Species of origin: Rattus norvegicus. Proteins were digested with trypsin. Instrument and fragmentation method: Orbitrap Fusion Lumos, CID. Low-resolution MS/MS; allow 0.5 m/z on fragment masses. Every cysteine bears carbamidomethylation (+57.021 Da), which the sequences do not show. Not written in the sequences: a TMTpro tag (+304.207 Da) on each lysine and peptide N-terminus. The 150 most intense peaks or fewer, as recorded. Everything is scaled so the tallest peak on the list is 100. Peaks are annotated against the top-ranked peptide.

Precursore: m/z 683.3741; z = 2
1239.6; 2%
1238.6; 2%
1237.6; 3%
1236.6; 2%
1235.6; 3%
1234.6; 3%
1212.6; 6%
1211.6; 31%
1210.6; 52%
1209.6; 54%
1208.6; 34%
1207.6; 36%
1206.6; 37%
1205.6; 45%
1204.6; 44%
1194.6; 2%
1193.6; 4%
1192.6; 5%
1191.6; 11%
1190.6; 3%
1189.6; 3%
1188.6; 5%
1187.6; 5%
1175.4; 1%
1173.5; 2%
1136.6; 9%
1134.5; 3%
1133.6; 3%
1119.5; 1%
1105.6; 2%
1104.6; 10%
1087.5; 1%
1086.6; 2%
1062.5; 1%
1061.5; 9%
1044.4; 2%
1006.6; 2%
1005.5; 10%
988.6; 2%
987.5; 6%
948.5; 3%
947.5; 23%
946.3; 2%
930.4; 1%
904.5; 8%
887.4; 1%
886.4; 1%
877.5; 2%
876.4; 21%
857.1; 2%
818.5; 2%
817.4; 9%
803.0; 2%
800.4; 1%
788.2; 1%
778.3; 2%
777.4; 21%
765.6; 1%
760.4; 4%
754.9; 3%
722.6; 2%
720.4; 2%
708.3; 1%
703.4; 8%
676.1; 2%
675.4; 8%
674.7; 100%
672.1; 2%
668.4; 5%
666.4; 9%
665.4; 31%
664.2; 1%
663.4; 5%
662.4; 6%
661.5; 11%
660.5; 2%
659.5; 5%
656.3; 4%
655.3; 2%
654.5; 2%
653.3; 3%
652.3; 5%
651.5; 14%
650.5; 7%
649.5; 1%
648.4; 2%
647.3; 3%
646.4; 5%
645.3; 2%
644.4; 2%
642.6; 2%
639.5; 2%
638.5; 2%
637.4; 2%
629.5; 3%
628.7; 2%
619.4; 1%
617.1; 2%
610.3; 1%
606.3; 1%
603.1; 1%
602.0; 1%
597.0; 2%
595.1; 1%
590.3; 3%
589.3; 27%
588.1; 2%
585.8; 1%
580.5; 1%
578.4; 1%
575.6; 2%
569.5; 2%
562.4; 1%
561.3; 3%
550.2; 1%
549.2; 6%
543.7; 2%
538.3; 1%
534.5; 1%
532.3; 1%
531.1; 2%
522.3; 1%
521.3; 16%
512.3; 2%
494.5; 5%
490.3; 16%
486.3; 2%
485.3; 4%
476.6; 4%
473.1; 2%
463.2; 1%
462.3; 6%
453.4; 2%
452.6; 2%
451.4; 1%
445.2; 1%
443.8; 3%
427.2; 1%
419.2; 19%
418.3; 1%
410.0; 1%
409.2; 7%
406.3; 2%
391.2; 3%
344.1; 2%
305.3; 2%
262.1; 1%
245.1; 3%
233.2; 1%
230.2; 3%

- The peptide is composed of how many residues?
  10 residues in total.

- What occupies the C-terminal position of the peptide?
  The residue is arginine (R).

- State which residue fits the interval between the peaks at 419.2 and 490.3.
  They sit 71.1 apart, and that matches alanine (A) (residue mass 71.0).

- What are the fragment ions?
    549.2 y5
  777.4 y7 +NN
  876.4 y8 +V
  947.5 y9 +A
  419.2 b1 +N
  490.3 b2 +A
  589.3 b3 +V
  703.4 b4 +N
  817.4 b5 +N
  904.5 b6 +S
  1005.5 b7 +T
  1104.6 b8 +V
  1191.6 b9 +S
  245.1 y2-NH3
  645.3 y6-H2O
  760.4 y7-NH3
  987.5 b7-H2O
  1086.6 b8-H2O
  1173.5 b9-H2O
  391.2 a1
  561.3 a3
  675.4 a4
  674.7 p-H2O++
  550.2 y5 M+1
  590.3 b3 M+1
  778.3 y7 M+1
  818.5 b5 M+1
  877.5 y8 M+1
  948.5 y9 M+1
  988.6 b7-H2O M+1
  1006.6 b7 M+1
  1087.5 b8-H2O M+1
  1105.6 b8 M+1
  1192.6 b9 M+1

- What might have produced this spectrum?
  NAVNNSTVSR
Probability correct: 99%

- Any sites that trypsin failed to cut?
  No site was missed.